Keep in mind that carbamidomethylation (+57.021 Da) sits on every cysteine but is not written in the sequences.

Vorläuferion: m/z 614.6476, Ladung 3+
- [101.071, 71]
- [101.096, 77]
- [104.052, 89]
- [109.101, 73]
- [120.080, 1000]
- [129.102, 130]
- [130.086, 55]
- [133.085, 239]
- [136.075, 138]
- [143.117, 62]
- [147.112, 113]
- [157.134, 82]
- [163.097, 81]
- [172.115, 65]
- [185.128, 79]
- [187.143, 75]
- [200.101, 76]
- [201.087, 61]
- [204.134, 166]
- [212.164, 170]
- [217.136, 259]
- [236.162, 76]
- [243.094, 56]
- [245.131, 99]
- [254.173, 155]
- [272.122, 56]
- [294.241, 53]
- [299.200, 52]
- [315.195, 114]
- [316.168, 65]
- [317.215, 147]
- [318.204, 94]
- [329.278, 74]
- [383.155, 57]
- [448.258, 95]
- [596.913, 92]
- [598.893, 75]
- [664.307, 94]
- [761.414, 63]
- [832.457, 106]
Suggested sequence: MLASNFFAQAEALMLGK - 99%
Molecular formula: C83H132N20O23S2; Calculated monoisotopic mass: 1840.9216 Da; Intensity explained: 61%; Bond coverage: 9 of 16
Labelled peaks:
Q immonium: 101.071
M immonium: 104.052
F immonium: 120.080
y(1)-H2O: 129.102
y(1)-NH3: 130.086
y(1): 147.112
internal LA-CO: 157.134
internal LA: 185.128
internal AQ: 200.101
internal AE: 201.087
y(2): 204.134
a(2): 217.136
b(2): 245.131
internal AEA: 272.122
b(3): 316.168
y(3): 317.215
y(4): 448.258
b(6): 664.307
y(7): 761.414
y(8): 832.457

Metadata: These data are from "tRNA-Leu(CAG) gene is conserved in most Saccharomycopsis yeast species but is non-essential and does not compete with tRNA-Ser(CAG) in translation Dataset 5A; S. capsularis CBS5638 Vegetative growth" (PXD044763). Taxonomy: Saccharomycopsis capsularis. Experimental condition: strain: CBS5638; material: cells; time: 3 days (vegetative growth); medium: YPD agar. The protease used was trypsin. Recorded on Q Exactive. Processing: isotope clusters collapsed and converted to charge 1; other peaks left as measured.